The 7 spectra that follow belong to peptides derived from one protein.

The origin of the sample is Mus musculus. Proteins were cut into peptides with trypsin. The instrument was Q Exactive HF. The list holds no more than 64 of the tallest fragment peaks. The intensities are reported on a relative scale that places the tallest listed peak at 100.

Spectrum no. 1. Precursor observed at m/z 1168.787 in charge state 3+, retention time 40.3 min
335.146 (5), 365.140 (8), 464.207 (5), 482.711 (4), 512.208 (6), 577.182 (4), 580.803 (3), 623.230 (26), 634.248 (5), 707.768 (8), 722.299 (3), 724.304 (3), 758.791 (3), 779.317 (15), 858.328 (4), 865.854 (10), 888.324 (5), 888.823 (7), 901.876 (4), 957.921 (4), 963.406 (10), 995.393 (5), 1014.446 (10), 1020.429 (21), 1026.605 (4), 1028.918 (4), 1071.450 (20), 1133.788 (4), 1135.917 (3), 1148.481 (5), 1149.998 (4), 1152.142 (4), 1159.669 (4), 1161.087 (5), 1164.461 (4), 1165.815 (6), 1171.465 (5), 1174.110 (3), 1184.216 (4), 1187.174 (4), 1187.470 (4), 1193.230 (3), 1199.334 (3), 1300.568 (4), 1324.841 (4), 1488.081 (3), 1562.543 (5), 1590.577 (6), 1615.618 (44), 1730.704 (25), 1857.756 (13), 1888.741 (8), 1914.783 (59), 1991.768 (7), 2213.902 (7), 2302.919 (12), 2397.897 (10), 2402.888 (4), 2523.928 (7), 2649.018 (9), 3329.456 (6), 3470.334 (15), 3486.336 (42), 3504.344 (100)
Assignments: 335.15 -> y2, 623.23 -> y4, 722.30 -> y5, 779.32 -> y6, 963.41 -> y8, 1020.43 -> y9, 634.25 -> y11(2+), 707.77 -> y12(2+), 1857.76 -> y17, 1914.78 -> y18, 1014.45 -> y19(2+), 2302.92 -> y21, 365.14 -> b3, 512.21 -> b4, 1590.58 -> b13, 1888.74 -> b17, 2397.90 -> b21, 1488.08 -> y27-H2O(2+), 2523.93 -> b23-H2O, 3504.34 -> parent
Possible peptides: {"SNYFGC(cam)QGC(cam)QC(cam)DIGGALTTM(ox)C(cam)SGPSGVC(cam)QC(cam)R": "firm"}

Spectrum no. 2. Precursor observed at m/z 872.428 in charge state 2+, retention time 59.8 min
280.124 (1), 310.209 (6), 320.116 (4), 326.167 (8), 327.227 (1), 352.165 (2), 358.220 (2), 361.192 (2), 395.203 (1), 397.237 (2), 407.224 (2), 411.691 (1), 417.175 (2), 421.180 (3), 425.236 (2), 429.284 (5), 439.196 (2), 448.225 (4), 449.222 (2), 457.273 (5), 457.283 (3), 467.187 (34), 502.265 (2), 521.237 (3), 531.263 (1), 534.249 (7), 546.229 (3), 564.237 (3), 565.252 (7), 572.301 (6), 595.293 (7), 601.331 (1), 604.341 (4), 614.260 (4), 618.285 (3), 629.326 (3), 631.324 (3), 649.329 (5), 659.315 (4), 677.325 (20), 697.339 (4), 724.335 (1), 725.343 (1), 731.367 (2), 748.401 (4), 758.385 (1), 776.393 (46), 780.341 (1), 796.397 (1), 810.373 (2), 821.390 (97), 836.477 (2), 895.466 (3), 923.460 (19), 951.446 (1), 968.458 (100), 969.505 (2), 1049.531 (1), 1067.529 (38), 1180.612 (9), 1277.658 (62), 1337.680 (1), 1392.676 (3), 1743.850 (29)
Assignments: 361.19 -> y2, 448.23 -> y3, 595.29 -> y4, 724.34 -> y5, 821.39 -> y6, 968.46 -> y7, 1067.53 -> y8, 1180.61 -> y9, 1277.66 -> y10, 1392.68 -> y11, 352.17 -> b3, 467.19 -> b4, 564.24 -> b5, 677.33 -> b6, 776.39 -> b7, 923.46 -> b8, 951.45 -> y7-NH3, 1049.53 -> y8-H2O, 546.23 -> b5-H2O, 659.32 -> b6-H2O, 758.39 -> b7-H2O, 439.20 -> a4, 649.33 -> a6, 748.40 -> a7, 895.47 -> a8, 1743.85 -> parent, 310.21 -> internal-PLV, 326.17 -> internal-DPL, 417.18 -> internal-GFDP, 425.24 -> internal-DPLV, 521.24 -> internal-FPEF
Possible peptides: {"FGFDPLVFPEFSWR": "firm"}

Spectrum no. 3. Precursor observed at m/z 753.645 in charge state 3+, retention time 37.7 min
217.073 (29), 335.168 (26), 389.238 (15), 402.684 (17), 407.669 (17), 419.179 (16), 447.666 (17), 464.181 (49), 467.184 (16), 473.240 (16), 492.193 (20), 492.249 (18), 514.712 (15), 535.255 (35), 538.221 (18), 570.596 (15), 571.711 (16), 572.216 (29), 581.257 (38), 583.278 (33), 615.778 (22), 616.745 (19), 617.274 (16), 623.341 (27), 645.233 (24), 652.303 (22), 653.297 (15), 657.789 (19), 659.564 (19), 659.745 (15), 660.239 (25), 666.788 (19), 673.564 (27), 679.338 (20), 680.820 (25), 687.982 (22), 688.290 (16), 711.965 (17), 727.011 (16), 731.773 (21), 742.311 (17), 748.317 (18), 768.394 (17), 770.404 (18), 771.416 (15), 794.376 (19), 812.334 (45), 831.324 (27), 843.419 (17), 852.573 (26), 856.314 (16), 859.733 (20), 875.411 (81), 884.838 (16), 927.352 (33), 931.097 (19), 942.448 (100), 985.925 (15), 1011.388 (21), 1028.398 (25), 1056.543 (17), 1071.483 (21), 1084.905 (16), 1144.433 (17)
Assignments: 389.24 -> y3, 623.34 -> y5, 770.40 -> y6, 942.45 -> y8, 1071.48 -> y9, 666.79 -> y11(2+), 581.26 -> b6, 652.30 -> b7, 812.33 -> b8, 927.35 -> b9, 464.18 -> b9(2+), 1028.40 -> b10, 514.71 -> b10(2+), 657.79 -> y11-H2O(2+), 831.32 -> y14-NH3(2+)
Possible peptides: {"AHVTGDAC(cam)DTC(cam)EDGFFSLEK": "firm"}

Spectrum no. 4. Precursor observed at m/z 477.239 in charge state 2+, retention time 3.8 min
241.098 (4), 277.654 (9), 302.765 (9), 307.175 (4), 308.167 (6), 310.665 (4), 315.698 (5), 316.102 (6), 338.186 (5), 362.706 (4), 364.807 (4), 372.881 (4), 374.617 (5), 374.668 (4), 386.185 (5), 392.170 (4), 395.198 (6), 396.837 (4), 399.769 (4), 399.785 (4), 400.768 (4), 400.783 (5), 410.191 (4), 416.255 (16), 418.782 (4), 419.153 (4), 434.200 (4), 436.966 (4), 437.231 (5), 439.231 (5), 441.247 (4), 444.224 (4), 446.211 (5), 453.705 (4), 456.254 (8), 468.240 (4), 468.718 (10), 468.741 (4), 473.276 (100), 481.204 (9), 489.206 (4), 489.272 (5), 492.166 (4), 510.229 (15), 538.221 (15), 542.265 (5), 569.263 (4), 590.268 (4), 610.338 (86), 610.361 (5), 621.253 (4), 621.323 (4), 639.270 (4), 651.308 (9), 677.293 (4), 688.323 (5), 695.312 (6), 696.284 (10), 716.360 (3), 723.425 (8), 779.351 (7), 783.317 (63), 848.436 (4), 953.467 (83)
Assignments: 416.26 -> y3, 473.28 -> y4, 610.34 -> y5, 723.43 -> y6, 481.20 -> b4, 538.22 -> b5, 651.31 -> b6, 779.35 -> b7, 456.25 -> y4-NH3, 510.23 -> a5, 468.24 -> parent-H2O(2+), 468.72 -> parent-NH3(2+), 953.47 -> parent, 308.17 -> internal-LHG, 468.74 -> parent-H2O(2+) isotope
Possible peptides: {"DDLHGIQR": "firm"}

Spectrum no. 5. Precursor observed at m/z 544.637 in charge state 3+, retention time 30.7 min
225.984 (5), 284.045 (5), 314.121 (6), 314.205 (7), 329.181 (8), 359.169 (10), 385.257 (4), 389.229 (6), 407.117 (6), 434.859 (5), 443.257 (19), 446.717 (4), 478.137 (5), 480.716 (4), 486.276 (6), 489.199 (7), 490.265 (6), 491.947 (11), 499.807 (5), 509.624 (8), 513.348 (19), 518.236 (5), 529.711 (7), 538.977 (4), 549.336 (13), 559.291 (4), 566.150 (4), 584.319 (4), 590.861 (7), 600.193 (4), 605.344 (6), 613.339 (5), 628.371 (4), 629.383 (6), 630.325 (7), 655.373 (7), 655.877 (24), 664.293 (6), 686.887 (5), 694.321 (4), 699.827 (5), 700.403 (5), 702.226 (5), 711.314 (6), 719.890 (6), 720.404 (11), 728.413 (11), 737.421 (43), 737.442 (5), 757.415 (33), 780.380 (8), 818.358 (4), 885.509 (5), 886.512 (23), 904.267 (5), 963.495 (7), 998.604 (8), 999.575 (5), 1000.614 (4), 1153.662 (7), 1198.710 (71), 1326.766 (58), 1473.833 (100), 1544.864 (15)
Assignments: 513.35 -> y4, 628.37 -> y5, 757.42 -> y6, 885.51 -> y7, 443.26 -> y7(2+), 998.60 -> y8, 499.81 -> y8(2+), 549.34 -> y9(2+), 1198.71 -> y10, 1326.77 -> y11, 1473.83 -> y12, 737.42 -> y12(2+), 491.95 -> y12(3+), 1544.86 -> y13, 655.37 -> y11-NH3(2+), 728.41 -> y12-H2O(2+), 314.21 -> internal-TVI, 329.18 -> internal-QTV
Possible peptides: {"SAFQTVIKEDLPKR": "firm"}

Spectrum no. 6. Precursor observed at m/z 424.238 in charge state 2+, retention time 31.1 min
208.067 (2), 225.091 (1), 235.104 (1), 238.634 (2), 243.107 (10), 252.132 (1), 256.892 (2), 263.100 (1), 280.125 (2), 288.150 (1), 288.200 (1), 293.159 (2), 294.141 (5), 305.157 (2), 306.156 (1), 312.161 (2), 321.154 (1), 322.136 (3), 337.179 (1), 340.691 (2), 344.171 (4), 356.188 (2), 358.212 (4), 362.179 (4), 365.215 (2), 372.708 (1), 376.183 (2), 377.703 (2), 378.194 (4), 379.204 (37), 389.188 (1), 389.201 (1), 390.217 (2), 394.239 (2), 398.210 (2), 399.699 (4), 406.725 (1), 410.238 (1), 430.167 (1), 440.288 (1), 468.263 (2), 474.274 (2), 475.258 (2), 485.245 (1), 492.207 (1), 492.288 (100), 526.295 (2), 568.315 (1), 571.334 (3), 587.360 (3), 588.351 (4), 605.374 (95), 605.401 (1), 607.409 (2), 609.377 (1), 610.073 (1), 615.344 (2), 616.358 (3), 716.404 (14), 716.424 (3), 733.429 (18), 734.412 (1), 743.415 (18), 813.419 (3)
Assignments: 379.20 -> y3, 492.29 -> y4, 605.37 -> y5, 733.43 -> y6, 243.11 -> b2, 356.19 -> b3, 526.30 -> b5, 305.16 -> y2-NH3, 362.18 -> y3-NH3, 475.26 -> y4-NH3, 588.35 -> y5-NH3, 716.40 -> y6-NH3
Possible peptides: {"NQLLGFR": "firm"}

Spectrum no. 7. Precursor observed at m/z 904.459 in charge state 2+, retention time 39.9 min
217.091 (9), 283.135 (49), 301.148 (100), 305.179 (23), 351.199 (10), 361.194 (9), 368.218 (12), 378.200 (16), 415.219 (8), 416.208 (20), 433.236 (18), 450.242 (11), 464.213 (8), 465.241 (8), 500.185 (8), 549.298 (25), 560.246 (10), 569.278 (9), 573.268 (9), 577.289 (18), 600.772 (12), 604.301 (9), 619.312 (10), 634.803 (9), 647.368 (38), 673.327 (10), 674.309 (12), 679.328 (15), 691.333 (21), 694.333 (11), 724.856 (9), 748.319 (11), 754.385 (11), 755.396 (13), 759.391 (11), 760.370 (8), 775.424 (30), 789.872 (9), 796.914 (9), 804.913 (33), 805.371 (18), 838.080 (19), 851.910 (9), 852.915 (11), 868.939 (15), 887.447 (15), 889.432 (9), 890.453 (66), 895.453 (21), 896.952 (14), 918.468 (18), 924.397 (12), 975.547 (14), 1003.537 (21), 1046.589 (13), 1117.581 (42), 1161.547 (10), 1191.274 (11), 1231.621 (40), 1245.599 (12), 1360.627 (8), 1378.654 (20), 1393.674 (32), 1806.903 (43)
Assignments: 305.18 -> y3, 433.24 -> y4, 647.37 -> y6, 775.42 -> y7, 890.45 -> y8, 1003.54 -> y9, 1117.58 -> y10, 1231.62 -> y11, 754.39 -> y13(2+), 804.91 -> y14(2+), 868.94 -> y15(2+), 301.15 -> b3, 577.29 -> b5, 691.33 -> b6, 805.37 -> b7, 918.47 -> b8, 1161.55 -> b10, 416.21 -> y4-NH3, 283.14 -> b3-H2O, 673.33 -> b6-H2O, 674.31 -> b6-NH3, 549.30 -> a5, 895.45 -> parent-H2O(2+), 378.20 -> internal-TLY
Possible peptides: {"AQTLYNNIDQTIQSAK": "firm"}

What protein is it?
Laminin subunit alpha-3 (Lama3, Q61789).